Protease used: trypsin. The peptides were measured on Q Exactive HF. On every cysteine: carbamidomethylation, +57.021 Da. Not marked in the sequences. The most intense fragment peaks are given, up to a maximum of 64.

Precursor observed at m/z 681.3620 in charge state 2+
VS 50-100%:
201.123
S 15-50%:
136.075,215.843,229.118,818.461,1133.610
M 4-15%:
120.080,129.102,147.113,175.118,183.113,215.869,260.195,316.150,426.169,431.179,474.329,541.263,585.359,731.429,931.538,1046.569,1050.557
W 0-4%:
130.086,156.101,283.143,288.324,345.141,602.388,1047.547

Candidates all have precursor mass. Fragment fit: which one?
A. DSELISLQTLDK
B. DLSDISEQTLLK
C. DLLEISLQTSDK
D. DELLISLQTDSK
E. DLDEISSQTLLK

Pick B, DLSDISEQTLLK. Matched b and y ions per candidate: 1 for A, 12 for B, 3 for C, 1 for D and 6 for E.

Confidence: very high, 99%
Peak labels: {"147.113": "y1", "260.195": "y2", "474.329": "y4", "602.388": "y5", "731.429": "y6", "818.461": "y7", "931.538": "y8", "1046.569": "y9", "1133.610": "y10", "229.118": "b2", "316.150": "b3", "431.179": "b4", "129.102": "y1-H2O", "130.086": "y1-NH3", "585.359": "y5-NH3", "201.123": "a2", "345.141": "int SEQ"}